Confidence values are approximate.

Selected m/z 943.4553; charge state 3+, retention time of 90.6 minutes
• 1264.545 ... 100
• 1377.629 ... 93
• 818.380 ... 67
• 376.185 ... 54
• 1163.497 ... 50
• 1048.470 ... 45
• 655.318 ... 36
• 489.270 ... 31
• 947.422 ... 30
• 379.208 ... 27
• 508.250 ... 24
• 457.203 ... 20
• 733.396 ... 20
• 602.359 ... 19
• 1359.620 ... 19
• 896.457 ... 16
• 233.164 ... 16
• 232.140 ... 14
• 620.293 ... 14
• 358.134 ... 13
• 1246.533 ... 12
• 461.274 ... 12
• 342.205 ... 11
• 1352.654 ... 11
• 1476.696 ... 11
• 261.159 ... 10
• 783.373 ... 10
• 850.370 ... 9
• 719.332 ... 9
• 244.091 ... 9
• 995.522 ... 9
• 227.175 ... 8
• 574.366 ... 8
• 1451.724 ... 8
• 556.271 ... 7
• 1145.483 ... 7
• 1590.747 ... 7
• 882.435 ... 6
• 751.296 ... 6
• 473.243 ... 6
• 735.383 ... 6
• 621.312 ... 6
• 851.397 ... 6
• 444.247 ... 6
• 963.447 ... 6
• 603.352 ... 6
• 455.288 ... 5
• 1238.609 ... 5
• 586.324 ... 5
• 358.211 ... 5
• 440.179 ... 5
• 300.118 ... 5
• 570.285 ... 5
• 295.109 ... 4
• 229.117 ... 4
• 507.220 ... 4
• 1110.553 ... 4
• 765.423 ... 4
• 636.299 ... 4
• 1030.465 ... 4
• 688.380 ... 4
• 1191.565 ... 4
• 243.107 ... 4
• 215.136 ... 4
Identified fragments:
m/z 232.14: y2 +GR
m/z 379.21: y3 +F
m/z 508.25: y4 +E
m/z 655.32: y5 +F
m/z 818.38: y6 +Y
m/z 947.42: y7 +E
m/z 1048.47: y8 +T
m/z 1163.50: y9 +D
m/z 1264.55: y10 +T
m/z 1377.63: y11 +L
m/z 1476.70: y12 +V
m/z 1590.75: y13 +N
m/z 261.16: b2 +IF
m/z 376.19: b3 +D
m/z 489.27: b4 +L
m/z 602.36: b5 +L
m/z 733.40: b6 +M
m/z 896.46: b7 +Y
m/z 995.52: b8 +V
m/z 1110.55: b9 +D
m/z 1238.61: b10 +Q
m/z 1352.65: b11 +N
m/z 1451.72: b12 +V
m/z 1030.47: y8-18
m/z 1145.48: y9-18
m/z 1246.53: y10-18
m/z 1359.62: y11-18
m/z 851.40: y14-17^2+
m/z 233.16: a2
m/z 461.27: a4
m/z 215.14: internal LT
m/z 227.18: internal LL
m/z 229.12: internal DL
m/z 243.11: internal QN
m/z 244.09: internal DQ
m/z 295.11: internal MY
m/z 358.13: internal DQN
m/z 440.18: internal EYF
m/z 457.20: internal VDQN
m/z 473.24: internal DLLM
Suggested sequence: IFDLLMYVDQNVLTDTEYFEFGR [0.99]
Elemental formula: C131H190N28O40S
Theoretical neutral mass: 2827.3415 Da
Error: +0.9 ppm
Intensity explained: 85%
Bond coverage: 20 of 22
Measured neutral mass: 2827.344 Da

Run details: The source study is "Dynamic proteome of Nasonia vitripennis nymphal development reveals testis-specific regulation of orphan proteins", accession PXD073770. The origin of the sample is Nasonia vitripennis. Digestion was done with trypsin. The instrument in this experiment was Q Exactive HF.